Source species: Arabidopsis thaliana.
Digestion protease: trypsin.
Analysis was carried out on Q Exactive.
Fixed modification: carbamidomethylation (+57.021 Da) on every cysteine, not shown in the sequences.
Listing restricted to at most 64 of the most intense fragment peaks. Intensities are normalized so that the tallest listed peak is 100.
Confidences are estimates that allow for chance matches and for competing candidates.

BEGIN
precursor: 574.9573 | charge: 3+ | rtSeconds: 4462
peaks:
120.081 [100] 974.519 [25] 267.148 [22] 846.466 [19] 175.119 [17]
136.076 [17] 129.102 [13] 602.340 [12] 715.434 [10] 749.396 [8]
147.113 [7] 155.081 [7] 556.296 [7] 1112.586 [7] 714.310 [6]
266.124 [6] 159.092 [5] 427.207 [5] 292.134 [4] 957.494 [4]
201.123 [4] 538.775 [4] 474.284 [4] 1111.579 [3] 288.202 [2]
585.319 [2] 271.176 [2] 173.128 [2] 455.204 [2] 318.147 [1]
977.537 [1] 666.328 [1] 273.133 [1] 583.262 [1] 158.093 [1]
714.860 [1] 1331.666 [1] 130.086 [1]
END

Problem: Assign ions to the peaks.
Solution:
  120.081 imm. F
  136.076 imm. Y
  155.081 int(PG)
  158.093 y1-NH3
  159.092 imm. W
  175.119 y1
  266.124 int(HQ)
  267.148 a2
  271.176 y2-NH3
  288.202 y2
  318.147 int(PGY)
  455.204 int(PGYH)
  474.284 y3
  556.296 y8(2+)
  583.262 int(PGYHQ)
  585.319 y4-NH3
  602.340 y4
  666.328 y10(2+)
  714.860 y11(2+)
  715.434 y5
  846.466 y6
  957.494 y7-NH3
  974.519 y7
  1111.579 y8
  1331.666 y10

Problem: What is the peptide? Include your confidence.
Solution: FFPGYHQMIQWIR
Match confidence: 99%

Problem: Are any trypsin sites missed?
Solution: Zero missed sites.

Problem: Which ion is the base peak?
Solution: What appears at m/z 120.081 is imm. F, namely the immonium ion of phenylalanine.